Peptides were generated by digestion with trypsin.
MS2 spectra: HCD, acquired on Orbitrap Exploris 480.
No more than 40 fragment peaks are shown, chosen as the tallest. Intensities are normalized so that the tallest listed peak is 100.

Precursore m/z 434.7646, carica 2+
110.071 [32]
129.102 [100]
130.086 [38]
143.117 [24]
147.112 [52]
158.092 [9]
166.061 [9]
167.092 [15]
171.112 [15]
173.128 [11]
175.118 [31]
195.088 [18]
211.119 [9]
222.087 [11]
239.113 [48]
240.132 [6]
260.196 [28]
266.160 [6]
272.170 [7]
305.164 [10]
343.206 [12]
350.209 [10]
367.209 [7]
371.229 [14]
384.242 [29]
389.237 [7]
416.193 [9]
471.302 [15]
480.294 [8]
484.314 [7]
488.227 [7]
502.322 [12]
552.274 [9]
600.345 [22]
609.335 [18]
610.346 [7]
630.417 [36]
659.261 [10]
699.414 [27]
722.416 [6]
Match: THKIEIK, confident
PTMs: none; Formula: C39H69N11O11; Monoisotopic mass: 867.5178 Da; Precursor error: -3.6 ppm; Intensity explained: 61%; Cleavages seen: 6 of 6; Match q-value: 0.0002; Measured neutral mass: 867.515 Da
Peak assignments:
129.102: y1-H2O
147.112: y1
239.113: b2
130.086: y1-NH3
630.417: y5
110.071: imm. H
384.242: y6++
260.196: y2
609.335: b5
371.229: y3-H2O
502.322: y4
211.119: a2
480.294: b4
367.209: b3
389.237: y3
484.314: y4-H2O
722.416: b6
266.160: internal HK